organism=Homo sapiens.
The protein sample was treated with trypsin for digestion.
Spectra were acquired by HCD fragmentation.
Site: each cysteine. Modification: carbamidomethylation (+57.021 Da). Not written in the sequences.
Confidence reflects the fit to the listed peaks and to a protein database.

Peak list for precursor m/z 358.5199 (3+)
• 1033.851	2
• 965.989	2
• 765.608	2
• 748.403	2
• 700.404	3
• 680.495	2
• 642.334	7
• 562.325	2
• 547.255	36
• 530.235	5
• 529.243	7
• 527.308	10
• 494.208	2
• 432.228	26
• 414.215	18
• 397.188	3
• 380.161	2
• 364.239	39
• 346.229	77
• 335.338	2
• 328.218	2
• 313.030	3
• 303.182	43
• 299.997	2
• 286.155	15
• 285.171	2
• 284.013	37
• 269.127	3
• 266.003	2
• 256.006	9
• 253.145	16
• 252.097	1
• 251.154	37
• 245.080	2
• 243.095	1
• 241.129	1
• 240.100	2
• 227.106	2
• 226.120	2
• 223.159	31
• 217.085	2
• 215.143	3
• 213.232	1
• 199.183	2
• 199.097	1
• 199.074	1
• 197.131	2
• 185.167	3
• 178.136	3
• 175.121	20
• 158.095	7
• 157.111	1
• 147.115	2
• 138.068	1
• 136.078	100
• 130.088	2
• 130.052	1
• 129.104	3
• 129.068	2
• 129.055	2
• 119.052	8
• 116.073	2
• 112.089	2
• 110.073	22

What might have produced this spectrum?
HILYN(+0.98)EQR [99%]

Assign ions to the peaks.
imm H	110.073
imm R-17	112.089
imm Y	136.078
y1-18	157.111
y1-17	158.095
y1	175.121
N(+0.98)E-28 internal	217.085
a2	223.159
N(+0.98)E internal	245.080
b2	251.154
y2-18	285.171
y2-17	286.155
y2	303.182
b3-18	346.229
b3	364.239
y3-18	414.215
y3	432.228
b4	527.308
y4-18	529.243
y4	547.255
b5	642.334